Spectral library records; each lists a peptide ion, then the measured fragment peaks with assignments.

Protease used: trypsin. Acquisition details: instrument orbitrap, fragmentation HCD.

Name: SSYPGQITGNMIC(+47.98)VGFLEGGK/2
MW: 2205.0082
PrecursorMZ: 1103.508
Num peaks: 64
129.102 40 y1-H2O
130.065 20
130.086 21 y1-NH3
133.061 35
136.076 153 Y immonium
147.113 47 y1
159.092 57
172.108 25
173.054 15
190.082 15
197.129 15
204.134 46 y2
226.461 44
261.156 245 y3
283.140 152 internal PGQ
320.123 22 b3-H2O
345.145 28
368.229 27
372.187 35 y4-H2O
390.199 186 y4
396.226 61 internal PGQI
429.162 16
479.260 29
497.277 32
503.282 237 y5
517.241 19
602.257 18 b6-H2O
620.268 29 b6
650.350 82 y6
651.339 40
668.333 30
685.342 22
689.363 33 y7-H2O
697.332 16
707.372 999 y7
715.336 26 b7-H2O
733.350 38 b7
749.355 22
750.353 23
767.317 17
781.353 15
782.353 31
798.388 16
799.378 51
806.440 157 y8
816.393 22 b8-H2O
862.926 15
863.427 25
895.439 46
912.463 91
955.506 32
957.435 88 y9
981.482 32
1063.495 22
1080.548 51
1119.501 20
1136.499 35 b11
1162.508 20
1231.567 19 b12-H2O
1232.565 28 b12-NH3
1249.594 46 b12
1292.638 15
1400.642 17
1473.681 15 y14
Reliability: fairly confident, 90%

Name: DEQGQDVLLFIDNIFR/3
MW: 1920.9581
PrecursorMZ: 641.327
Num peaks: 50
120.081 827 F immonium
129.102 170
133.061 132
136.074 117
145.243 74
147.113 88
156.077 102
169.096 113
173.128 84
175.119 180 y1
183.149 288
187.107 85
199.181 141 internal LL-CO
200.795 73
211.144 119
217.081 189 a2
226.446 273
226.476 147
227.175 102 internal LL
229.156 121
233.164 189 internal LF-CO
245.078 115 b2
261.159 107 internal LF
261.936 92
263.138 266
280.167 92
369.209 138
397.207 132
435.255 115
511.215 132
540.201 121 b5-H2O
543.265 73
549.316 421 y4
623.247 144
631.818 112
632.776 152
651.379 136
664.339 811 y5
673.237 241 b6
730.216 98
772.309 284 b7
777.427 770 y6
868.487 224
885.393 222 b8
886.511 240
924.493 999 y7
999.570 89
1037.561 436 y8
1070.625 117
1150.658 130 y9
Reliability: confident, 99%

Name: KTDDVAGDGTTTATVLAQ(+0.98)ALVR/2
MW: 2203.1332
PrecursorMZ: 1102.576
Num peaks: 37
129.102 697
136.075 433
175.118 398 y1
183.148 118
230.148 140 b2
323.208 124
345.176 423 b3
414.198 224
442.192 141 b4-H2O
458.309 355 y4
460.201 529 b4
531.259 124
541.263 143 b5-H2O
559.270 482 b5
566.365 142
587.350 141 y5
602.313 149 a6
613.330 146
630.301 399 b6
771.465 361 y7
802.351 610 b8
971.583 197 y9
1042.605 218 y10
1093.557 413 precursor-H2O 2+
1094.072 685 precursor-NH3 2+
1094.547 444
1143.668 195 y11
1244.719 180 y12
1245.691 137
1402.772 684 y14
1403.796 747
1517.804 199 y15
1518.776 145
1574.828 853 y16
1575.876 626
1645.858 999 y17
1974.914 182
Reliability: confident, 98%